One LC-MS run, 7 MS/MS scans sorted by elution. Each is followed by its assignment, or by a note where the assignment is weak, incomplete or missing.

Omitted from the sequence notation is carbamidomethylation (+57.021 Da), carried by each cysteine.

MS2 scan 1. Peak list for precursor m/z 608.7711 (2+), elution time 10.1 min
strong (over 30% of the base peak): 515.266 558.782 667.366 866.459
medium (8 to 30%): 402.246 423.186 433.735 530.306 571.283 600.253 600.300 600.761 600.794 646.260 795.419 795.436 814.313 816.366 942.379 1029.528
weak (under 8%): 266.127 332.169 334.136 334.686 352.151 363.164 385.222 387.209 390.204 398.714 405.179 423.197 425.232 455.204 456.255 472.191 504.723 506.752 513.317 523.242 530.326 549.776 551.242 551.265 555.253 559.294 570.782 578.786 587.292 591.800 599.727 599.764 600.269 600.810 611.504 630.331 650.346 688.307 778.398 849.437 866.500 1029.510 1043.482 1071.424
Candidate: RLADDY[Phospho]QQK
Match probability: 0.90
From protein: MAP7 domain-containing protein 3 (MAP7D3, Q8IWC1); Protein positions: 154-162; Observed mass: 1215.528 Da; Order not shown by the fragments: R1-D4, Q8-K9
Ions assigned:
y3-H2O+	385.222
b4+	456.255
b5+	571.283
p-H2O++	599.764
p-NH3++	600.253
p-H2O++ 13C	600.269
y4+	646.260
b6+	814.313
b7+	942.379
Probably co-isolated: TSYAQHQQVR/2 at m/z 609.31, with b3+ 352.151, y3+ 402.246, b4+ 423.186, y4+ 530.306, b5+ 551.242, y5+ 667.366, b6+ 688.307, y6+ 795.419, b7+ 816.366, y7+ 866.459, y8+ 1029.528

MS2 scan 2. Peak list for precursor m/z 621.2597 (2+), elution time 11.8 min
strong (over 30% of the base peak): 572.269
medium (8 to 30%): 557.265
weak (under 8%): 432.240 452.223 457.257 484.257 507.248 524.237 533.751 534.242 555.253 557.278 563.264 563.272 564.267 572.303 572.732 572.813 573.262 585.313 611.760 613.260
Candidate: S[Phospho]SRDMAGGAGPR
Match probability: 0.30
Close rivals: SS[Phospho]RDMAGGAGPR, probability 0.30; none of these, probability 0.40
Localization is not certain.
Observed mass: 1240.505 Da
Ions assigned, assuming the first:
y5+	457.257
p-H3PO4++	572.269
y7+	585.313

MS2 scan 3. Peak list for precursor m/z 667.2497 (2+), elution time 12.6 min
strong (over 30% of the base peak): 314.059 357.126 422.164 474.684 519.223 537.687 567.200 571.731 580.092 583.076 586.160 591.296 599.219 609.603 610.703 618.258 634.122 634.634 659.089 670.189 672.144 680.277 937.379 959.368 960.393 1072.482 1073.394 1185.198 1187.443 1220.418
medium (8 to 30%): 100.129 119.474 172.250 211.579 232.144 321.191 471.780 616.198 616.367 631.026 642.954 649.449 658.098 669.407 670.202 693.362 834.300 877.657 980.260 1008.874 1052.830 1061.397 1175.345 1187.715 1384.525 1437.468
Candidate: LY[Phospho]SY[Phospho]KPCDK
Match probability: 0.90
From protein: Bifunctional 3'-5' exonuclease/ATP-dependent helicase WRN (WRN, Q14191); Protein positions: 1109-1117; Observed mass: 1332.485 Da; Order not shown by the fragments: S3-K5, C7-K9
Ions assigned:
b2+	357.126
y3+	422.164
y4+	519.223
y8++	610.703
p-H3PO4++	618.258
y7-H2O+	959.368
y8+	1220.418

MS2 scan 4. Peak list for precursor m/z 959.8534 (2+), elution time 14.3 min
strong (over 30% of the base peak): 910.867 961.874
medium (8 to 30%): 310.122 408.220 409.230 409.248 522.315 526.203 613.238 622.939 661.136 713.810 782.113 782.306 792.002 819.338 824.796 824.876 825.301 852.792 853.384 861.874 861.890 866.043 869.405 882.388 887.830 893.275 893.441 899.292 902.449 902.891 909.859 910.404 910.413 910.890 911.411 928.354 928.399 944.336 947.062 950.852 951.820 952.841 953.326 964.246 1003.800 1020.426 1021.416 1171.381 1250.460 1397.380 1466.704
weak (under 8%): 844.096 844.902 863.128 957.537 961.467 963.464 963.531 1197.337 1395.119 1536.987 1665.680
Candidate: GSS[Phospho]DGRGSDS[Phospho]ESDLPHR
Match probability: 0.25
Close rivals: GSS[Phospho]DGRGSDSES[Phospho]DLPHR, probability 0.25; GSSDGRGS[Phospho]DSES[Phospho]DLPHR, probability 0.15; GSSDGRGS[Phospho]DS[Phospho]ESDLPHR, probability 0.10; none of these, probability 0.25
Localization is not certain.
Observed mass: 1917.692 Da
Ions assigned, assuming the first:
y3+	409.230
y4+	522.315
y15++	887.830
b9+	899.292
p-H3PO4++	910.867
p-H2O++	950.852
y8+	1020.426
b13+	1397.380

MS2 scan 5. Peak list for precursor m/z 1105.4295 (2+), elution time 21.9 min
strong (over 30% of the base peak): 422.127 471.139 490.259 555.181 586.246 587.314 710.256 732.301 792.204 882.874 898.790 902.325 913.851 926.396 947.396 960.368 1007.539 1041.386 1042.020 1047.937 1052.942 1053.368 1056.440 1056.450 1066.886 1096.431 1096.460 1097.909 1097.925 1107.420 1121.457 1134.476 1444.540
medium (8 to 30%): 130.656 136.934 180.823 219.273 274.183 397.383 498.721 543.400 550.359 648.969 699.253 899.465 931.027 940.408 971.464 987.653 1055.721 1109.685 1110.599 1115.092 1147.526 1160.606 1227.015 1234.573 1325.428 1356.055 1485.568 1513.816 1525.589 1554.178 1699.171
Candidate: DGS[Phospho]KSEDELDQAST[Phospho]PTDVR
Match probability: 0.40
Close rivals: DGSKS[Phospho]EDELDQAST[Phospho]PTDVR, probability 0.35; DGS[Phospho]KSEDELDQAS[Phospho]TPTDVR, probability 0.10; DGSKS[Phospho]EDELDQAS[Phospho]TPTDVR, probability 0.05
Localization is not certain.
From protein: G1/S-specific cyclin-D2 (CCND2, P30279); Protein positions: 267-285; Observed mass: 2208.844 Da
Ions assigned, assuming the first:
y2+	274.183
y4+	490.259
b5+	555.181
b6-H3PO4+	586.246
y5+	587.314
b16-H2O++	902.325
y8+	926.396
b9+	1041.386
y18++	1047.937
p-H3PO4++	1056.440
p-H2O++	1096.431
b14-H3PO4+	1525.589

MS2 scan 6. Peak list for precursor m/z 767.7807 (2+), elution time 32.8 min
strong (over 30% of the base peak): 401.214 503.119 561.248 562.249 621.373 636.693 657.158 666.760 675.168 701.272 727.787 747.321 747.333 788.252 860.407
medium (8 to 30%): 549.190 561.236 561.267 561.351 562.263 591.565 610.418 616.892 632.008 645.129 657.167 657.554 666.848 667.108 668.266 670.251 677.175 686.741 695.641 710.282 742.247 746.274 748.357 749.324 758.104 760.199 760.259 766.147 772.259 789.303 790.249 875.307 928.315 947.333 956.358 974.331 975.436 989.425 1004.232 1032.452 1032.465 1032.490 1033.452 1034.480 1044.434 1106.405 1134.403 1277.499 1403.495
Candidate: DSGY[Phospho]GDIWCPER
Match probability: 0.90
From protein: LIM domain only protein 7 (LMO7, Q8WWI1); Protein positions: 220-231; Observed mass: 1533.547 Da; Order not shown by the fragments: G3-Y4, P10-R12
Ions assigned:
y3+	401.214
b4+	503.119
y4+	561.248
b6-H2O+	657.158
y10++	666.760
b6+	675.168
y11-H2O++	701.272
y11++	710.282
y5+	747.321
a7+	760.259
b7+	788.252
y6+	860.407
b8+	974.331
y7+	975.436
y8+	1032.452

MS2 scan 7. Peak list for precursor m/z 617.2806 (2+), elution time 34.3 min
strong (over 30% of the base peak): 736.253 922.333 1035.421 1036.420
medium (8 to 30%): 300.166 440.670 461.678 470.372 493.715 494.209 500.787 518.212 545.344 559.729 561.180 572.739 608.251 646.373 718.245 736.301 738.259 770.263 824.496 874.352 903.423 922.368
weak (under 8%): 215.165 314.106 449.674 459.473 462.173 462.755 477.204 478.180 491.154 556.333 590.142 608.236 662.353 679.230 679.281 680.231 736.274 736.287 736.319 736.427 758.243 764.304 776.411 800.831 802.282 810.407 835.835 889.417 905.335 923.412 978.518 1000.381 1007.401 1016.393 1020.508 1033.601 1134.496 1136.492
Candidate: VVLWGSDY[Phospho]SK
Match probability: 0.98
From protein: Echinoderm microtubule-associated protein-like 2 (EML2, O95834); Protein positions: 318-327; Observed mass: 1232.547 Da; Order not shown by the fragments: S6-K10
Ions assigned:
y7++	461.678
y8++	518.212
y5+	679.230
y6-H2O+	718.245
y6+	736.253
y7+	922.333
y8+	1035.421
y9+	1134.496

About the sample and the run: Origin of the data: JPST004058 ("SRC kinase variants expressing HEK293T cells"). Species: Homo sapiens. Sample details: strain: HEK293T; material: cell lysate; extract: TiO2 phosphopeptide enrichment. Enzymatic digestion was performed using trypsin.